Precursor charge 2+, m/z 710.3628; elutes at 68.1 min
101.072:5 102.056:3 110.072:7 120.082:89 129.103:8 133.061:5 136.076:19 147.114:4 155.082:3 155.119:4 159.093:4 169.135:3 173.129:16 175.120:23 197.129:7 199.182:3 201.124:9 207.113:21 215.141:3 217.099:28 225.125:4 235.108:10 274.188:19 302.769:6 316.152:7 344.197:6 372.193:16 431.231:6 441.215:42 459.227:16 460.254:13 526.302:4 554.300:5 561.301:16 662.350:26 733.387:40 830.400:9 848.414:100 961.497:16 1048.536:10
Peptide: [Gln->pyro-Glu]-QLFSIDATTGEVR [near certain, 99%]
PTMs: cyclisation to pyroglutamate on the N-terminus | Molecular formula: C62H98N16O22 | Mass error: +4.8 ppm | Matched intensity: 88% | Bond coverage: 10 of 12 | Organism: Rattus norvegicus | Measured neutral mass: 1418.711 Da | Stretches of unproven order: Q1-L2, G10-E11
Assignments: 101.072 Q immonium; 102.056 E immonium; 120.082 F immonium; 173.129 SI-28 internal; 175.120 y1; 197.129 a2; 201.124 SI internal; 207.113 b2-18; 217.099 FS-18 internal; 225.125 b2; 235.108 FS internal; 274.188 y2; 316.152 SID internal; 344.197 a3; 372.193 b3; 431.231 a4; 441.215 b4-18; 459.227 b4; 460.254 y4; 554.300 b5-18; 561.301 y5; 662.350 y6; 733.387 y7; 830.400 y8-18; 848.414 y8; 961.497 y9; 1048.536 y10

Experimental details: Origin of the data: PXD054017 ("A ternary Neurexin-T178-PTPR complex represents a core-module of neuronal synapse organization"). Species listed for the study: Mus musculus and Rattus norvegicus. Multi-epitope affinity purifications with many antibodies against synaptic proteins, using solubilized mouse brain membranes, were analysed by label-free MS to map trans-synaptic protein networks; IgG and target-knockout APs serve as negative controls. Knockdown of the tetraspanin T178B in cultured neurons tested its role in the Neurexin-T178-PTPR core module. Cleavage enzyme: trypsin. Fragmented using HCD.